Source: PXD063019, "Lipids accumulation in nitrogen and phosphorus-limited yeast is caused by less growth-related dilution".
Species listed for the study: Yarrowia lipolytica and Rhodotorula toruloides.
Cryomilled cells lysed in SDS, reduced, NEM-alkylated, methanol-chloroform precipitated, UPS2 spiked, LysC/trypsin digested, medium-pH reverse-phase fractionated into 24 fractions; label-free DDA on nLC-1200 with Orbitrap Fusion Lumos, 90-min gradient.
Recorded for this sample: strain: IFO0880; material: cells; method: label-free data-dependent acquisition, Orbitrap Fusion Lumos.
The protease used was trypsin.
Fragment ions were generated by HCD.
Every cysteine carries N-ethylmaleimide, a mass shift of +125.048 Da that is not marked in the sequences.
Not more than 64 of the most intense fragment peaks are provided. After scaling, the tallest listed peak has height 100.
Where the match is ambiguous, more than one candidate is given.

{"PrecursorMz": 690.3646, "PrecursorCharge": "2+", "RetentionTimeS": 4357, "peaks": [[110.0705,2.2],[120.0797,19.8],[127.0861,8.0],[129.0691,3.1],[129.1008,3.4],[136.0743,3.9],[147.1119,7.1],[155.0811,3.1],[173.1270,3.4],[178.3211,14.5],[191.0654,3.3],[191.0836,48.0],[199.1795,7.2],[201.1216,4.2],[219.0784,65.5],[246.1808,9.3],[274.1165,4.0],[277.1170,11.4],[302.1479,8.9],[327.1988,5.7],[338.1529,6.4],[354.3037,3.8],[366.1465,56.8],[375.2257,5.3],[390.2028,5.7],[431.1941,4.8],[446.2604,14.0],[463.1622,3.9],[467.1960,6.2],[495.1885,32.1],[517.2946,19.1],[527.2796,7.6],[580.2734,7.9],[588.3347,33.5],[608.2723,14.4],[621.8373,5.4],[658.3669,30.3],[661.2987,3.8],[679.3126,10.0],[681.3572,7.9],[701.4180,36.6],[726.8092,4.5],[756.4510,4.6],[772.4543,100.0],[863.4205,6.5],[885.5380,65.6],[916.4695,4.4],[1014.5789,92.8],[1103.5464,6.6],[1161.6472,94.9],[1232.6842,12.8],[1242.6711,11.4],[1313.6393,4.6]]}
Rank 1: M(ox)AFEIALAAAEVK, high
Share of listed intensity explained: 88%
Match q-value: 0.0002
Neutral mass: 1378.715 Da
Order not shown by the fragments: none
Fragment ions: imm F = 120.08, y1-H2O = 129.10, y1 = 147.11, b2-CH4SO = 155.08, a2 = 191.08, b2 = 219.08, y2 = 246.18, int. FE = 277.12, b3-CH4SO = 302.15, int. ALAA = 327.20, a3 = 338.15, b3 = 366.15, y3 = 375.23, int. FEI = 390.20, b4-CH4SO = 431.19, y4 = 446.26, a4 = 467.20, b4 = 495.19, y5 = 517.29, a5 = 580.27, y6 = 588.33, b5 = 608.27, precursor-CH4SO^2 = 658.37, b6-H2O = 661.30, b6 = 679.31, precursor-H2O^2 = 681.36, y7 = 701.42, y8 = 772.45, b8 = 863.42, y9 = 885.54, y10 = 1014.58, y11 = 1161.65, y12 = 1232.68